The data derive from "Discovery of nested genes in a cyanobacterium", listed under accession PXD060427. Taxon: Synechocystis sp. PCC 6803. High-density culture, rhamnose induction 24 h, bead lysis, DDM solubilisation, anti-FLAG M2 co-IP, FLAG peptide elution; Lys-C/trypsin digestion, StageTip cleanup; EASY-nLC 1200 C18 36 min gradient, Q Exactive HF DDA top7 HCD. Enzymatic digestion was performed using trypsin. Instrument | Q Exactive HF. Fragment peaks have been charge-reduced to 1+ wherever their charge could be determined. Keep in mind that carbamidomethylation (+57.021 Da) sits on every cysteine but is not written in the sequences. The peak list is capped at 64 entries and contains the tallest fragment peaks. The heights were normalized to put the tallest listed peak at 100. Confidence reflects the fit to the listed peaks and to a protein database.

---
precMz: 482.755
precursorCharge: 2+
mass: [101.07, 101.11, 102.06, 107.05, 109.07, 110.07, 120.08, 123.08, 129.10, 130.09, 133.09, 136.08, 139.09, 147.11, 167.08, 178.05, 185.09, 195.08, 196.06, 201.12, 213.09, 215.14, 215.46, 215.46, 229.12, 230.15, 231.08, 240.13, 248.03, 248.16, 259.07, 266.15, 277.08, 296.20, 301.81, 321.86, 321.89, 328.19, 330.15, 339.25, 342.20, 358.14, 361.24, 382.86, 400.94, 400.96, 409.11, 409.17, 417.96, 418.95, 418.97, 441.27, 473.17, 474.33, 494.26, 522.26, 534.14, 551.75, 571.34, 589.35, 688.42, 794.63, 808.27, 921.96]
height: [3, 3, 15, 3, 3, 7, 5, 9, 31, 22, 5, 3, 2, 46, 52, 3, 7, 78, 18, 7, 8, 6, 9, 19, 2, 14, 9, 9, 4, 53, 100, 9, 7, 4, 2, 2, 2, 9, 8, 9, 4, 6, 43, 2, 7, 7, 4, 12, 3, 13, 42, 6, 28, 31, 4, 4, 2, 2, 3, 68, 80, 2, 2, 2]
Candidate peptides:
  EM[+15.9949]VDILTK, 0.99
Molecular formula: C41H73N9O15S; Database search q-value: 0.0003; Protein match: Protein MrgA (mrgA, P73321); Protein positions: 102-109; Observed mass: 963.495 Da
Fragment assignments: immonium K = 101.11, a1 = 102.06, y1-18 = 129.10, y1-17 = 130.09, y1 = 147.11, DI-28 internal = 201.12, b2-64 = 213.09, LT internal = 215.14, DI internal = 229.12, y2-18 = 230.15, y2 = 248.16, b2-18 = 259.07, b2 = 277.08, VDI internal = 328.19, DIL internal = 342.20, b3-18 = 358.14, y3 = 361.24, VDIL internal = 441.27, b4-18 = 473.17, y4 = 474.33, y5-18 = 571.34, y5 = 589.35, y6 = 688.42